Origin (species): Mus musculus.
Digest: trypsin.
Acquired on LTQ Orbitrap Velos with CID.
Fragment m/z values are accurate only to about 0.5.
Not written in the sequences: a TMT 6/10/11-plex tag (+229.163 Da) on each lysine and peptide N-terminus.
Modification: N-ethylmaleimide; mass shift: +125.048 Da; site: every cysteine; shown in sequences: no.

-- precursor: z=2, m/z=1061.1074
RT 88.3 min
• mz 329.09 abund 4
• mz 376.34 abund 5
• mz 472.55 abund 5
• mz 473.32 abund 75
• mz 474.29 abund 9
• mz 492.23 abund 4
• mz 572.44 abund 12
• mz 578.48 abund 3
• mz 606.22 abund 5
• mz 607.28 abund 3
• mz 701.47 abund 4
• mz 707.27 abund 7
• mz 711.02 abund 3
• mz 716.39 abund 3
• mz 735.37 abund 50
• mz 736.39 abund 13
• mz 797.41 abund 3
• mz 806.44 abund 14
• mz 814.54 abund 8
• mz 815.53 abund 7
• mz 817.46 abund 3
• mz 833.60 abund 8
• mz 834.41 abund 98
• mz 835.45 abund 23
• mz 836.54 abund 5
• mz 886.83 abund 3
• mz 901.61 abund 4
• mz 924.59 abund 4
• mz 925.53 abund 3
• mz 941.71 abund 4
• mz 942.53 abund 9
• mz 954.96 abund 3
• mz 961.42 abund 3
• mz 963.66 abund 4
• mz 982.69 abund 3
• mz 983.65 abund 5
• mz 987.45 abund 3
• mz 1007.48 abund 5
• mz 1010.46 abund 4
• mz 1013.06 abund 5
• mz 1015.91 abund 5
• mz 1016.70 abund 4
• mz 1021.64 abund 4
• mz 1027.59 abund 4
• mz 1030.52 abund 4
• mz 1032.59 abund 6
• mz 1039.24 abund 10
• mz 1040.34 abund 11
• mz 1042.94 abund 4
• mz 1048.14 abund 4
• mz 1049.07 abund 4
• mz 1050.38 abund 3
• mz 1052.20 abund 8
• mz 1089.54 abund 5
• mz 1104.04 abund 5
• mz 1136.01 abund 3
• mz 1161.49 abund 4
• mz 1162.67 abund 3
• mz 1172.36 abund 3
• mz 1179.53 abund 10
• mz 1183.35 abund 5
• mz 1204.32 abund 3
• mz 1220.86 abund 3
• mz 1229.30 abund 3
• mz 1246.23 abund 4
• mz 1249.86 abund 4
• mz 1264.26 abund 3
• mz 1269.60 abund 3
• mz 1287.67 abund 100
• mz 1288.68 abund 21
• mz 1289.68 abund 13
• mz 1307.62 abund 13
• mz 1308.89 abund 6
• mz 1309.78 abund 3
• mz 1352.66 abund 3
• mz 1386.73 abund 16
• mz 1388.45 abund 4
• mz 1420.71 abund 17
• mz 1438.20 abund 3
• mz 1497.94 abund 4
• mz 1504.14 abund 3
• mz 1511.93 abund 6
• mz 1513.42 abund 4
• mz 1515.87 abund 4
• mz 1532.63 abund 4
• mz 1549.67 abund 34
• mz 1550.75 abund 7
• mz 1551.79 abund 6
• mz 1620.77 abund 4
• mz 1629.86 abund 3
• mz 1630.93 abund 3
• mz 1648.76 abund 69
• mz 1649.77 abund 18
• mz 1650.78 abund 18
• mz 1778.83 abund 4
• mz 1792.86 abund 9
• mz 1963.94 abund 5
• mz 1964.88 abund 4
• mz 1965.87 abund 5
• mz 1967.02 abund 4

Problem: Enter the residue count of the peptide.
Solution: A total of 14 residues.

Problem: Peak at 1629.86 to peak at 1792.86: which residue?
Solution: It works out to 163.00, which fits tyrosine (Y) (residue mass 163.06).

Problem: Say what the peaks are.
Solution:
376.34  y1 +K
473.32  y2 +P
572.44  y3 +V
701.47  y4 +E
814.54  y5 +L
942.53  y6 +Q
1089.54  y7 +F
1287.67  y9 +PT
1386.73  y10 +V
1515.87  y11 +E
1629.86  y12 +N
1792.86  y13 +Y
329.09  b1 +V
492.23  b2 +Y
606.22  b3 +N
735.37  b4 +E
834.41  b5 +V
1032.59  b7 +PT
1179.53  b8 +F
1307.62  b9 +Q
1420.71  b10 +L
1549.67  b11 +E
1648.76  b12 +V
797.41  y5-NH3
924.59  y6-H2O
1269.60  y9-H2O
817.46  b5-NH3
1161.49  b8-H2O
1532.63  b11-NH3
707.27  a4
806.44  a5
736.39  b4+i
835.45  b5+i
1288.68  y9+i
1550.75  b11+i
1649.77  b12+i

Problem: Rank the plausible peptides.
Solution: VYNEVPTFQLEVPK
How sure: high, 99%
Lower-ranked matches: none

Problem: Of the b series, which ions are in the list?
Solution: b1, b2, b3, b4, b5, b7, b8, b9, b10, b11 and b12.

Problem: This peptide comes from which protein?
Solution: DnaJ heat shock protein family (Hsp40) member C13 (Dnajc13, D4AFX7), residues 1700 to 1713.